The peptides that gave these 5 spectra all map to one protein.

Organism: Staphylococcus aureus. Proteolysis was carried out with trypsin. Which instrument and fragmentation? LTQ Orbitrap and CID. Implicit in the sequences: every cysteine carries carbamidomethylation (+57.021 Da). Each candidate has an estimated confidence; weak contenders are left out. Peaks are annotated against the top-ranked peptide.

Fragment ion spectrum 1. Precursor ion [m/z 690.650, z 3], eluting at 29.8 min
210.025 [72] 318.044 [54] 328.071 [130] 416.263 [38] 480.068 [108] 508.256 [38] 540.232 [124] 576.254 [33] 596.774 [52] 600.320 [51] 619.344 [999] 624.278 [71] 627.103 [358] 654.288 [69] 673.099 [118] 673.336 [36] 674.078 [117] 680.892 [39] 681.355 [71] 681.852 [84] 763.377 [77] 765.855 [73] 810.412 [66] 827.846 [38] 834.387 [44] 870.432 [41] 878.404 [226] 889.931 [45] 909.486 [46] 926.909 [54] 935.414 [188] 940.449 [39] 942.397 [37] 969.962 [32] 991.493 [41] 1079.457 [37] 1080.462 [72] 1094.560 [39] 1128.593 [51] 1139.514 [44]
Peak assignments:
- 416.263: y3 +QLR
- 763.377: y6 +TMD
- 878.404: y7 +D
- 991.493: y8 +I
- 765.855: y12²⁺
- 834.387: y13²⁺ +H
- 935.414: y15²⁺ +DS
- 942.397: b8
- 1079.457: b9 +H
- 596.774: b10²⁺ +I
- 654.288: b11²⁺ +D
- 827.846: b14²⁺ +TMD
- 926.909: y15-NH3²⁺
Match: SIDSHWTDHIDTMDQLR (near certain, 99%)

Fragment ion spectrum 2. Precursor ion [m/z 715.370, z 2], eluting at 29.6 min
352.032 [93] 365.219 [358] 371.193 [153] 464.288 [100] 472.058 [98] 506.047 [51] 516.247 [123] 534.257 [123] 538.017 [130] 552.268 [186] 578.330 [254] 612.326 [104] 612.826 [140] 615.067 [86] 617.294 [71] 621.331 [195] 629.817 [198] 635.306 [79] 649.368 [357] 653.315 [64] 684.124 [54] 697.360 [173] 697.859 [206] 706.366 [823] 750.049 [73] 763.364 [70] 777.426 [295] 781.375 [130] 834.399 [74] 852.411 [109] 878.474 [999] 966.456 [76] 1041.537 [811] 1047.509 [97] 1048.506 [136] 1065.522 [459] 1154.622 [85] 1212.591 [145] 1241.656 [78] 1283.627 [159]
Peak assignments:
- 365.219: y3 +FAK
- 464.288: y4 +V
- 578.330: y5 +N
- 649.368: y6 +A
- 777.426: y7 +Q
- 878.474: y8 +T
- 1041.537: y9 +Y
- 1154.622: y10 +L
- 1241.656: y11 +S
- 621.331: y11²⁺
- 552.268: b5
- 653.315: b6 +T
- 781.375: b7 +Q
- 852.411: b8 +A
- 966.456: b9 +N
- 1065.522: b10 +V
- 1212.591: b11 +F
- 1283.627: b12 +A
- 612.326: y11-H2O²⁺
- 371.193: b4-H2O
- 534.257: b5-H2O
- 635.306: b6-H2O
- 763.364: b7-H2O
- 834.399: b8-H2O
- 1047.509: b10-H2O
- 706.366: prec-H2O²⁺
- 612.826: y11-H2O²⁺ iso1
Match: STSLYTQANVFAK (near certain, 99%)

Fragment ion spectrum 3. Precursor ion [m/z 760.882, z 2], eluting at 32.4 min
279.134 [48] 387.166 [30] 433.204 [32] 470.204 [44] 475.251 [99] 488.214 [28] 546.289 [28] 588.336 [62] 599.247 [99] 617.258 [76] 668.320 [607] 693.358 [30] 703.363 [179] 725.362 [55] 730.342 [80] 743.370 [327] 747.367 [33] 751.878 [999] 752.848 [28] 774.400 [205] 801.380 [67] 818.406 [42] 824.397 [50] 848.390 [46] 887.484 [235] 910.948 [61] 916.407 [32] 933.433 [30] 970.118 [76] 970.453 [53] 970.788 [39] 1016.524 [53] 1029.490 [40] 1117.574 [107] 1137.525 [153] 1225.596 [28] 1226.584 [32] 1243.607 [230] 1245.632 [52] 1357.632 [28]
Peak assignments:
- 475.251: y4
- 588.336: y5 +I
- 703.363: y6 +D
- 774.400: y7 +A
- 887.484: y8 +L
- 1016.524: y9 +E
- 1117.574: y10 +T
- 1245.632: y11 +Q
- 747.367: b6
- 818.406: b7 +A
- 933.433: b8 +D
- 387.166: b3-NH3
- 488.214: b4-NH3
- 617.258: b5-NH3
- 730.342: b6-NH3
- 801.380: b7-NH3
- 916.407: b8-NH3
- 1029.490: b9-NH3
- 1357.632: b12-NH3
- 751.878: prec-H2O²⁺
Match: QFQTELADIDNVK (near certain, 99%)

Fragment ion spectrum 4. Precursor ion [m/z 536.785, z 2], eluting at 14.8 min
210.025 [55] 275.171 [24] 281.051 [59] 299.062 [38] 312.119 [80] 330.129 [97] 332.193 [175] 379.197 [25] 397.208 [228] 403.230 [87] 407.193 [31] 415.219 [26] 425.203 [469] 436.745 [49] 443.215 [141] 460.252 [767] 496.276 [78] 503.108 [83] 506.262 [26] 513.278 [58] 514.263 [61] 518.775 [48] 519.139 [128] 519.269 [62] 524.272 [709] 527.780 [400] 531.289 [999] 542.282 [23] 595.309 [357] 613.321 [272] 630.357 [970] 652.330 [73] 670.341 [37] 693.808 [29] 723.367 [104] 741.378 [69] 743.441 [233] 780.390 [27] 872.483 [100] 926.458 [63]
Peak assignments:
- 275.171: y2 +QK
- 332.193: y3 +G
- 403.230: y4 +A
- 460.252: y5 +G
- 531.289: y6 +A
- 630.357: y7 +V
- 743.441: y8 +I
- 872.483: y9 +E
- 436.745: y9²⁺
- 330.129: b3 +EAE
- 443.215: b4 +I
- 542.282: b5 +V
- 613.321: b6 +A
- 670.341: b7 +G
- 741.378: b8 +A
- 926.458: b10 +GQ
- 514.263: y6-NH3
- 312.119: b3-H2O
- 425.203: b4-H2O
- 524.272: b5-H2O
- 595.309: b6-H2O
- 652.330: b7-H2O
- 723.367: b8-H2O
- 780.390: b9-H2O
- 415.219: a4
- 527.780: prec-H2O²⁺
Match: EAEIVAGAGQK (near certain, 99%)

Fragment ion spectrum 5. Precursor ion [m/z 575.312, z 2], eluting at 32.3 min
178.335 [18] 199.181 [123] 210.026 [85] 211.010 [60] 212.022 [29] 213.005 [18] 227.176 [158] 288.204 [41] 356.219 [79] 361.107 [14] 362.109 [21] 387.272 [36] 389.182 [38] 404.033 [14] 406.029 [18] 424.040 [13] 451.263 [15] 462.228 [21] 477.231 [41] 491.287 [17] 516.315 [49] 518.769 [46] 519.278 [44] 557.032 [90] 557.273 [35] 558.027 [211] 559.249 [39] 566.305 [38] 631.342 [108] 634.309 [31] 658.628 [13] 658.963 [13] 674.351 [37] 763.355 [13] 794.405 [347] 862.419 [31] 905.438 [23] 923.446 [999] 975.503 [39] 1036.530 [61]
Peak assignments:
- 288.204: y2 +LR
- 387.272: y3 +V
- 516.315: y4 +E
- 631.342: y5 +D
- 794.405: y6 +Y
- 923.446: y7 +E
- 462.228: y7²⁺
- 1036.530: y8 +L
- 518.769: y8²⁺
- 227.176: b2 +IL
- 356.219: b3 +E
- 519.278: b4 +Y
- 634.309: b5 +D
- 763.355: b6 +E
- 862.419: b7 +V
- 975.503: b8 +L
- 905.438: y7-H2O
- 199.181: a2
- 491.287: a4
- 566.305: prec-H2O²⁺
Match: ILEYDEVLR (near certain, 99%)

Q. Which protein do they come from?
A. Protein translocase subunit SecA 1 (secA1, Q99VM2).

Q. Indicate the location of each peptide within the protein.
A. QFQTELADIDNVK (46-58), STSLYTQANVFAK (236-248), EAEIVAGAGQK (473-483), ILEYDEVLR (602-610), SIDSHWTDHIDTMDQLR (722-738).

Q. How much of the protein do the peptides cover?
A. Of 843 residues, they cover 63 (7%).